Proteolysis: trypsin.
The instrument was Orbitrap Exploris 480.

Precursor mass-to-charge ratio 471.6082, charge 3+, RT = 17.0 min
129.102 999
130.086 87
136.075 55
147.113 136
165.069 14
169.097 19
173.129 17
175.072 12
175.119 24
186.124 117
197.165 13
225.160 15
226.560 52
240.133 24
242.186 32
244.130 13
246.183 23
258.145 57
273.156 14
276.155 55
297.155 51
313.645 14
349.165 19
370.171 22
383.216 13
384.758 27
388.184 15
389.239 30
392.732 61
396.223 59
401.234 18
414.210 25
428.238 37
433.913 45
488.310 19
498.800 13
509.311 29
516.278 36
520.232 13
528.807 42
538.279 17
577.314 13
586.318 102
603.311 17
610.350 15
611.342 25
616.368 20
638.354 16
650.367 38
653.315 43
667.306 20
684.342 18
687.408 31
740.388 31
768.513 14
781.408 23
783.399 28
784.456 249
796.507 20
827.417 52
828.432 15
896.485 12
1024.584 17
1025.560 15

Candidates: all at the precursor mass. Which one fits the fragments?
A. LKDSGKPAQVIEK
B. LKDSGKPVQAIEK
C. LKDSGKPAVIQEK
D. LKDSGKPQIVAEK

Final answer: A, LKDSGKPAQVIEK.

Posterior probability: 99%
Peaks accounted for: 129.102 [y1-H2O+] | 130.086 [y1-NH3+] | 147.113 [y1+] | 225.160 [b2-NH3+] | 242.186 [b2+] | 258.145 [y2-H2O+] | 273.156 [internal SGK] | 276.155 [y2+] | 297.155 [internal PAQ] | 388.184 [internal KDSG] | 389.239 [y3+] | 392.732 [y7++] | 396.223 [internal PAQV] | 433.913 [y12+++] | 488.310 [y4+] | 509.311 [internal PAQVI] | 528.807 [y10++] | 577.314 [y11-H2O++] | 586.318 [y11++] | 616.368 [y5+] | 638.354 [internal PAQVIE] | 650.367 [y12++] | 687.408 [y6+] | 784.456 [y7+] | 1024.584 [b10+]